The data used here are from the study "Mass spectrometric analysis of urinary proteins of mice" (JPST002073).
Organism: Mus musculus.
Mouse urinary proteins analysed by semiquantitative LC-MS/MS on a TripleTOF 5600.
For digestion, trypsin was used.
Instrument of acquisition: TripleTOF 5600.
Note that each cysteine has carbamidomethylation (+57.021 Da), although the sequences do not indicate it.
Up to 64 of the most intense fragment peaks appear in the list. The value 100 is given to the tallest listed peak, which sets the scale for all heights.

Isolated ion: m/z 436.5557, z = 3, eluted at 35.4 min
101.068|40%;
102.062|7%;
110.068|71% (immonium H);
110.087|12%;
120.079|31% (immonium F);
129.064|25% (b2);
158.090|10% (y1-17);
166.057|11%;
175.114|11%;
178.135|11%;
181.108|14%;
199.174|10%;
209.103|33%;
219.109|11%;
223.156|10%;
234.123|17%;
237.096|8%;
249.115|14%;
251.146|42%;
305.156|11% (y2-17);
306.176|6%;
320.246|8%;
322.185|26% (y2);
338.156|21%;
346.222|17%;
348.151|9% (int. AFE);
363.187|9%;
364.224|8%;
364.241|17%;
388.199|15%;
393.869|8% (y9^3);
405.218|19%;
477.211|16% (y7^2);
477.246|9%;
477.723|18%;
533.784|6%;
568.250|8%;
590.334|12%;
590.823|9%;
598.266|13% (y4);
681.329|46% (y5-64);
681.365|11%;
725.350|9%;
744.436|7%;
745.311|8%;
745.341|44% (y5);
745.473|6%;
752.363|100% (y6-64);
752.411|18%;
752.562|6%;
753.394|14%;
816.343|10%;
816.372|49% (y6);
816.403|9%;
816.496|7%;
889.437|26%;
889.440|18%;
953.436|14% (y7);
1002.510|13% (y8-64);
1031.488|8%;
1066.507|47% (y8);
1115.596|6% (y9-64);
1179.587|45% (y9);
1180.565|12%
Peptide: GAILHAFEM[+15.9949]FR (confidence 99%)
Formula: C60H90N16O15S | Backbone bonds with an ion: 7 of 10 | Taxon: Mus musculus | Order not fixed by the main ion series: G1-A2, E8-M9, F10-R11